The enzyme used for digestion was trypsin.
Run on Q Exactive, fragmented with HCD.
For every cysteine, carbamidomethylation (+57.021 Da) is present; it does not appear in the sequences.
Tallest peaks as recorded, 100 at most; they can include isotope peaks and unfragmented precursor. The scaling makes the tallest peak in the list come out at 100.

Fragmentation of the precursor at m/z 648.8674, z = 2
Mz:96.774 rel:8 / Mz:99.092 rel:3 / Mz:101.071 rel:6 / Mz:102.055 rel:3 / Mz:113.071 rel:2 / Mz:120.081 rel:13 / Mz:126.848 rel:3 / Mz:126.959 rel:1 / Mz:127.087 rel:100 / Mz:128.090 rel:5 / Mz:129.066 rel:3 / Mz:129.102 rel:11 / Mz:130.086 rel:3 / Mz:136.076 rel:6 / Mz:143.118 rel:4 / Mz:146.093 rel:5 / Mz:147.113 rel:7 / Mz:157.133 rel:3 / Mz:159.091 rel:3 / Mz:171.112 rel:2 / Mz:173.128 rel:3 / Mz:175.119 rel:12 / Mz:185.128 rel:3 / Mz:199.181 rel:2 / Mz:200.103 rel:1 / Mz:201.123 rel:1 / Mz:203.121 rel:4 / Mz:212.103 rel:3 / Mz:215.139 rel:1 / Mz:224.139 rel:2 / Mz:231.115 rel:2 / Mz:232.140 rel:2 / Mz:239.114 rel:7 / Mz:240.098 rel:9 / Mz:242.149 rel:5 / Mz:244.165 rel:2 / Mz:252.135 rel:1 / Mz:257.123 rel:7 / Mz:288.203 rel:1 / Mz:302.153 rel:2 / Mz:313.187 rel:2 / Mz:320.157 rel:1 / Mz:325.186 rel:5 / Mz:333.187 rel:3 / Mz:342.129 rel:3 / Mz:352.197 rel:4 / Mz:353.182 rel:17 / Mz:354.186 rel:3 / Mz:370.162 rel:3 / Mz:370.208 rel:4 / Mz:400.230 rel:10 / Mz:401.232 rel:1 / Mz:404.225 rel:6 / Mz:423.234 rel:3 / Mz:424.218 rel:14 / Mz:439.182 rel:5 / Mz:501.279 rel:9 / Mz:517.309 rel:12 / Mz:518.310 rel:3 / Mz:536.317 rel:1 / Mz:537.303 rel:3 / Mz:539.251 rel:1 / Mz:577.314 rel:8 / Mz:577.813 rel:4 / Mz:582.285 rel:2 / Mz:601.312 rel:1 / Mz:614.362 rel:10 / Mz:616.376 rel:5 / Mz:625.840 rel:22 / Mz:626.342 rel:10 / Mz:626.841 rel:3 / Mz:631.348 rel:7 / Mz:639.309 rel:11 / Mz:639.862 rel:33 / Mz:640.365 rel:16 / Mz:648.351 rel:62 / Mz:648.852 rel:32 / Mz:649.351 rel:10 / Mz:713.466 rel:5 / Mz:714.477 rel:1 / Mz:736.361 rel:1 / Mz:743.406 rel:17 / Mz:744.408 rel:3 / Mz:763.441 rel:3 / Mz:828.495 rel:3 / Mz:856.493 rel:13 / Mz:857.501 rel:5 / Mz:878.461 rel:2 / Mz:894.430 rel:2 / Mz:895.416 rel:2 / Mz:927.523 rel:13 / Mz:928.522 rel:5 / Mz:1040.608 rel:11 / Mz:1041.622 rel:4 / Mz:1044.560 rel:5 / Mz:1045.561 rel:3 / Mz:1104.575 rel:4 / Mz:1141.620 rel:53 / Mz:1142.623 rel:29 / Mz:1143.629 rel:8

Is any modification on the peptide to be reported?
The answer is no.

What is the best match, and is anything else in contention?
QQLALELTPQR
Reliability: 99%

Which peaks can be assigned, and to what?
101.07 a1 | 102.06 imm E | 175.12 y1 | 239.11 b2-H2O | 240.10 b2-NH3 | 257.12 b2 | 313.19 internal QLA | 352.20 b3-H2O | 353.18 b3-NH3 | 354.19 b3-NH3 isotope | 370.21 b3 | 400.23 y3 | 401.23 y3 isotope | 423.23 b4-H2O | 424.22 b4-NH3 | 501.28 y4 | 536.32 b5-H2O | 537.30 b5-NH3 | 614.36 y5 | 639.86 precursor-H2O²⁺ | 640.37 precursor-H2O²⁺ isotope | 743.41 y6 | 744.41 y6 isotope | 856.49 y7 | 857.50 y7 isotope | 927.52 y8 | 928.52 y8 isotope | 1040.61 y9

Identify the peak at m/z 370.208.
You are looking at b3 at m/z 370.208, which corresponds to the first 3 residues (QQL), charge 1+.

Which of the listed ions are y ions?
y1, y3, y4, y5, y6, y7, y8 and y9.

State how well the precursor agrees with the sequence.
The m/z calculates to 648.8672, so the error is +0.4 ppm.